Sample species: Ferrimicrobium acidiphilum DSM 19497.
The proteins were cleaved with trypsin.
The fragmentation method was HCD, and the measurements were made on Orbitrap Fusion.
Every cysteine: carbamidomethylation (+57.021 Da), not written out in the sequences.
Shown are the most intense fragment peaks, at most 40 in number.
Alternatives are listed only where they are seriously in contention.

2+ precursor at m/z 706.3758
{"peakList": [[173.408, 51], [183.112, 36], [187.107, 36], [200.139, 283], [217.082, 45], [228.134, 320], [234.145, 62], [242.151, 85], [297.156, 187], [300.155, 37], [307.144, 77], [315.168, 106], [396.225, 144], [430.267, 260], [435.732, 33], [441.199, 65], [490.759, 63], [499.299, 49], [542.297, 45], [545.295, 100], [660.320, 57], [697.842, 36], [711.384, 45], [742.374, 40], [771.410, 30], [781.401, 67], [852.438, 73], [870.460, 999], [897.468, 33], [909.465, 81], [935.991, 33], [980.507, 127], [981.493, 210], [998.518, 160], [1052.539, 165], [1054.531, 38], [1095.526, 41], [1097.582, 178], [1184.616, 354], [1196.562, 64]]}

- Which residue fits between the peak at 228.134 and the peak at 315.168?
  Here the gap is 87.034, a match for serine (S) with its residue mass of 87.032.

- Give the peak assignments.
  - 234.145: y2 +SK
- 430.267: y4 +PV
- 545.295: y5 +D
- 660.320: y6 +D
- 870.460: y8 +PL
- 435.732: y8^2
- 998.518: y9 +Q
- 1097.582: y10 +V
- 1184.616: y11 +S
- 228.134: b2 +NL
- 315.168: b3 +S
- 542.297: b5 +VQ
- 852.438: y8-H2O
- 980.507: y9-H2O
- 981.493: y9-NH3
- 490.759: y9-H2O^2
- 297.156: b3-H2O
- 396.225: b4-H2O
- 200.139: a2
- 187.107: internal SV
- 441.199: internal PLDD

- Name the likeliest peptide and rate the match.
  NLSVQPLDDPVSK - 99%

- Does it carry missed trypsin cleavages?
  Count: 0.

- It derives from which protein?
  Uncharacterized protein (FEAC_23570, A0A0D8FRH0), residues 143 to 155.